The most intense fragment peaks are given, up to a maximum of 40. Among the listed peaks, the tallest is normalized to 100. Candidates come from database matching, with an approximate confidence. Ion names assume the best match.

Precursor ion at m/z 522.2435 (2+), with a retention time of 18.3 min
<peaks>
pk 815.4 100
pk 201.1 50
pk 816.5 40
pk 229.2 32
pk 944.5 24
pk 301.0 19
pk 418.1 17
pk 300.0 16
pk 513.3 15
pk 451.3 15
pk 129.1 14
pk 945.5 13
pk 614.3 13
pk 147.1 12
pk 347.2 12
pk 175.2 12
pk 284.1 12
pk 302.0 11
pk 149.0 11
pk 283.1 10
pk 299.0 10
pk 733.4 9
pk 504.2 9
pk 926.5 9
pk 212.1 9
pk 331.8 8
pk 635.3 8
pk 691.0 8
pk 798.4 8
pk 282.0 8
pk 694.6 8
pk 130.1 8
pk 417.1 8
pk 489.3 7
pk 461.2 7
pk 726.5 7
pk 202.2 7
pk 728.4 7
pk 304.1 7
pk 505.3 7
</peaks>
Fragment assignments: 175.2 -> y1+ +R, 304.1 -> y2+ +E, 451.3 -> y3+ +F, 614.3 -> y4+ +Y, 728.4 -> y5+ +N, 815.4 -> y6+ +S, 944.5 -> y7+ +E, 229.2 -> b2+ +VE, 798.4 -> y6-NH3+, 926.5 -> y7-H2O+, 212.1 -> b2-NH3+, 201.1 -> a2+, 513.3 -> parent-H2O++, 816.5 -> y6+ M+1, 945.5 -> y7+ M+1
Rank 1: VESNYFER [99%]
Elemental formula: C46H66N12O16
Theoretical neutral mass: 1042.4720 Da
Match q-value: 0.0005
From protein: Probable pectate lyase C (Ccel_2243, B8I4T1)
Protein's organism: Ruminiclostridium cellulolyticum

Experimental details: Sample conditions: organism: Ruminiclostridium cellulolyticum + Desulfovibrio vulgaris + Methanospirillum hungatei + Methanosaeta concilii; strain: H10 + Hildenborough + JF-1 + GP6; material: cells (quad-culture cell pellet); medium: modified VM medium with 10 g/L cellulose. Proteins were cut into peptides with trypsin. Acquisition details: instrument LTQ Orbitrap Elite, fragmentation HCD. Low-resolution MS/MS; allow 0.5 m/z on fragment masses.